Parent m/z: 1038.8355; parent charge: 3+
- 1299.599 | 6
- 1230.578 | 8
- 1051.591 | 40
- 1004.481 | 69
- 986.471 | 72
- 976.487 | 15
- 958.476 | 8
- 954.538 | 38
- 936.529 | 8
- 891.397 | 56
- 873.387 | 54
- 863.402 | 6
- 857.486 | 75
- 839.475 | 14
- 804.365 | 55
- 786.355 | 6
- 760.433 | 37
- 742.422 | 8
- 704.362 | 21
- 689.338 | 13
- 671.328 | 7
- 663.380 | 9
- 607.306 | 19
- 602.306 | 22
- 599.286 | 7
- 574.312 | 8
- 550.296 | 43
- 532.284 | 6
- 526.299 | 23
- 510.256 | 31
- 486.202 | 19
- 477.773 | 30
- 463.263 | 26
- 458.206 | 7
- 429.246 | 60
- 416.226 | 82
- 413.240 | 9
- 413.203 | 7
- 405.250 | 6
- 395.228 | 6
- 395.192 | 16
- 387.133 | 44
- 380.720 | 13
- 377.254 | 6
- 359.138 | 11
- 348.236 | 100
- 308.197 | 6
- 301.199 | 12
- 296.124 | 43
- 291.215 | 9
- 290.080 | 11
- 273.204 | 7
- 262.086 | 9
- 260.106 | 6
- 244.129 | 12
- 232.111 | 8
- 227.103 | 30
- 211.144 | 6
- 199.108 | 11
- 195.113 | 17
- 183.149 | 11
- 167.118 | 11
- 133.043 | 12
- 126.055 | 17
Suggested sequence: [iTRAQ4plex]-GVDWSDSLPEC[Carbamidomethyl]VIATC[Carbamidomethyl]EPPPPISN[Deamidated]GK[iTRAQ4plex]
Match confidence: secure
Modified residues: an iTRAQ 4-plex tag on the N-terminus, carbamidomethylation on C11, carbamidomethylation on C16, deamidation on N24 and an iTRAQ 4-plex tag on K26
Calculated mass: 3113.4929 Da
Cleavages seen: 17 of 25
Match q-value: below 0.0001
Taxon: Mus musculus
Measured neutral mass: 3113.485 Da
Residues whose order the peaks leave open: G1-V2, P9-E10, C11-E17
Fragment matches: 291.215 is y1 | 348.236 is y2 | 463.263 is y3 | 550.296 is y4 | 663.380 is y5 | 760.433 is y6 | 380.720 is y6++ | 857.486 is y7 | 429.246 is y7++ | 954.538 is y8 | 477.773 is y8++ | 1051.591 is y9 | 526.299 is y9++ | 301.199 is b2 | 416.226 is b3 | 602.306 is b4 | 689.338 is b5 | 804.365 is b6 | 891.397 is b7 | 1004.481 is b8 | 1230.578 is b10 | 532.284 is y4-H2O | 742.422 is y6-H2O | 839.475 is y7-H2O | 936.529 is y8-H2O | 671.328 is b5-H2O | 786.355 is b6-H2O | 873.387 is b7-H2O | 986.471 is b8-H2O | 273.204 is a2 | 574.312 is a4 | 863.402 is a7 | 976.487 is a8 | 167.118 is internal PP-CO | 183.149 is internal LP-CO | 195.113 is internal PP | 199.108 is internal PE-CO | 211.144 is internal LP | 227.103 is internal PE | 232.111 is internal C[Carbamidomethyl]V-CO | 260.106 is internal C[Carbamidomethyl]V | 262.086 is internal TC[Carbamidomethyl] | 290.080 is internal EC[Carbamidomethyl] | 308.197 is internal PPI | 387.133 is internal PEC[Carbamidomethyl] | 395.228 is internal PPIS | 405.250 is internal PPPI | 413.203 is internal DSLP | 486.202 is internal PEC[Carbamidomethyl]V | 510.256 is internal PPISN[Deamidated] | 599.286 is internal PEC[Carbamidomethyl]VI | 607.306 is internal PPPISN[Deamidated] | 133.043 is immonium C(cam)

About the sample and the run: In terms of species, the sample is from Mus musculus. Sample conditions: material: sperm; itraq mix: Cmtm4 knockout and wild type. The proteins were cleaved with trypsin. The instrument was Q Exactive.